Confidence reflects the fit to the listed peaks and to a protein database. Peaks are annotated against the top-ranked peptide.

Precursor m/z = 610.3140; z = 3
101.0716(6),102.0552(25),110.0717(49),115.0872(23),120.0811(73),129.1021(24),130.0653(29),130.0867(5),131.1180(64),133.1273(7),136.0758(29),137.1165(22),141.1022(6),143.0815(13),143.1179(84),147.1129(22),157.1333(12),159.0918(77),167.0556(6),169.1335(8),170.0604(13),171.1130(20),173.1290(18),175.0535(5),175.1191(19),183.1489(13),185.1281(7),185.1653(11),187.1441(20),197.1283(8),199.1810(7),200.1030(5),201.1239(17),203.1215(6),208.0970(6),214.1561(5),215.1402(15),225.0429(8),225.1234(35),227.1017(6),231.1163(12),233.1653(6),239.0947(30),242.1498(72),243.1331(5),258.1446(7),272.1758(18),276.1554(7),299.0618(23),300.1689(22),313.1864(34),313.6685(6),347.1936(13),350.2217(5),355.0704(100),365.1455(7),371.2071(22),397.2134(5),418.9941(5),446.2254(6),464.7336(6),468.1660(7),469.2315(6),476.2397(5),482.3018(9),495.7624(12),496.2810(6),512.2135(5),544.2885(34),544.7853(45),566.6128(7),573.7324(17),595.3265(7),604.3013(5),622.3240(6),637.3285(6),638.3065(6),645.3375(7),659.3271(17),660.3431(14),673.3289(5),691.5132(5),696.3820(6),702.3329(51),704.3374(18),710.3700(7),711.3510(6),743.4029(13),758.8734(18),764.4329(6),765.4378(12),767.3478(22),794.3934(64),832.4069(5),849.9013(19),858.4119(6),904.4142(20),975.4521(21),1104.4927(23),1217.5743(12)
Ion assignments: 147.1129 -> y1+ | 276.1554 -> y2+ | 347.1936 -> y3+ | 476.2397 -> y4+ | 767.3478 -> y6+ | 904.4142 -> y7+ | 975.4521 -> y8+ | 1104.4927 -> y9+ | 1217.5743 -> y10+ | 702.3329 -> y11++ | 758.8734 -> y12++ | 794.3934 -> y13++ | 242.1498 -> b2+ | 313.1864 -> b3+ | 129.1021 -> y1-H2O+ | 130.0867 -> y1-NH3+ | 258.1446 -> y2-H2O+ | 849.9013 -> y14-NH3++ | 225.1234 -> b2-NH3+ | 595.3265 -> b5-NH3+ | 214.1561 -> a2+ | 371.2071 -> ALW internal | 101.0716 -> Imm-Q | 102.0552 -> Imm-E | 110.0717 -> Imm-H | 136.0758 -> Imm-Y | 159.0918 -> Imm-W
Interpretation: LQALWLEAHYQEAEK [99%]
Formula: C84H125N21O25
Precursor error: +2.5 ppm
Matched intensity: 39%
Cleavages seen: 12 of 14
From protein: Homeobox protein SIX6 (SIX6, O95475)
Residues: 87-101
Organism: Homo sapiens
Precursor neutral mass: 1827.920 Da
Order not fixed by the main ion series: L1-Q2, Y10-Q11

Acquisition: The sample was sourced from Homo sapiens. Conditions of this sample: strain: Jurkat; extract: K-GG peptide immunoprecipitation; method: SILAC triple labelling (light/medium/heavy), basic reversed-phase fractionation; fraction: basic reversed-phase fraction 5. Proteolysis was carried out with trypsin. The method of fragmentation was HCD.